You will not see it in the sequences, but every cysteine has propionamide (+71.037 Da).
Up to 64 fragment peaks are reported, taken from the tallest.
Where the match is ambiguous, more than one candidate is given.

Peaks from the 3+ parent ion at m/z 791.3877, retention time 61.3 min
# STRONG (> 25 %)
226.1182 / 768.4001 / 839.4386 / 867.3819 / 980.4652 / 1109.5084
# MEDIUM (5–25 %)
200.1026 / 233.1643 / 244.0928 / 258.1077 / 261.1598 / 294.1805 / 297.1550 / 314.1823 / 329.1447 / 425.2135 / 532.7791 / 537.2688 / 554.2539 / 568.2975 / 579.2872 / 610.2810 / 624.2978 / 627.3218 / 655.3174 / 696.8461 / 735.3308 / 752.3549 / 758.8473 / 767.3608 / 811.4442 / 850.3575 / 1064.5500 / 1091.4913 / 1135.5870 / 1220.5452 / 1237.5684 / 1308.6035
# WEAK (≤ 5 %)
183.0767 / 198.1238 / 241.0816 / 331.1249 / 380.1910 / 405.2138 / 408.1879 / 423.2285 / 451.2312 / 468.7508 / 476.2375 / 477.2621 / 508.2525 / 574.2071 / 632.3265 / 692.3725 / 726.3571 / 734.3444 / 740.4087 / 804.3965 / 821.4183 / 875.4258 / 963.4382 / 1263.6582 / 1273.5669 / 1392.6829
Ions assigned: 198.1238 is internal-PQ-CO; 200.1026 is internal-QA; 226.1182 is internal-PQ; 233.1643 is a2; 244.0928 is internal-DQ; 258.1077 is internal-QE; 261.1598 is b2; 294.1805 is y2; 297.1550 is internal-APQ; 329.1447 is internal-AQE; 331.1249 is internal-DQS; 380.1910 is internal-EHL; 405.2138 is y3-H2O; 425.2135 is internal-PQAQ; 451.2312 is internal-EHLA; 468.7508 is b8++; 508.2525 is internal-LQEH; 532.7791 is b9++; 537.2688 is y4; 554.2539 is internal-PQAQE; 568.2975 is b10++; 610.2810 is y10-H2O++; 624.2978 is y5; 627.3218 is a5; 632.3265 is b11++; 655.3174 is b5; 696.8461 is b12++; 734.3444 is y6-H2O; 735.3308 is y6-NH3; 740.4087 is a6; 752.3549 is y6; 758.8473 is y13-NH3++; 767.3608 is y13++; 768.4001 is b6; 811.4442 is a7; 839.4386 is b7; 850.3575 is y7-NH3; 867.3819 is y7; 963.4382 is y8-NH3; 980.4652 is y8; 1064.5500 is b9; 1091.4913 is y9-H2O; 1109.5084 is y9; 1135.5870 is b10; 1220.5452 is y10-NH3; 1237.5684 is y10; 1308.6035 is y11; 1392.6829 is b12
Rank 1: FLQEHLAPQAQEIDQSNEFK (99%)
Elemental formula: C105H158N28O35 | Calculated mass: 2371.1444 Da | Share of listed intensity explained: 91% | Cleavages seen: 14 of 19 | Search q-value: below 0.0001 | Taxon: Bos taurus | Residues whose order the peaks leave open: F1-L2, Q3-H5, N17-E18, F19-K20

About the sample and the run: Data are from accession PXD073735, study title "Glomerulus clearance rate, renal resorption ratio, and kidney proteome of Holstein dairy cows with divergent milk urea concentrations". Sample origin: Bos taurus. Sample details: strain: German Holstein; material: kidney cortex and medulla; medium: total mixed ration, 15% crude protein. enzyme=trypsin. The peptides were measured on Q Exactive HF.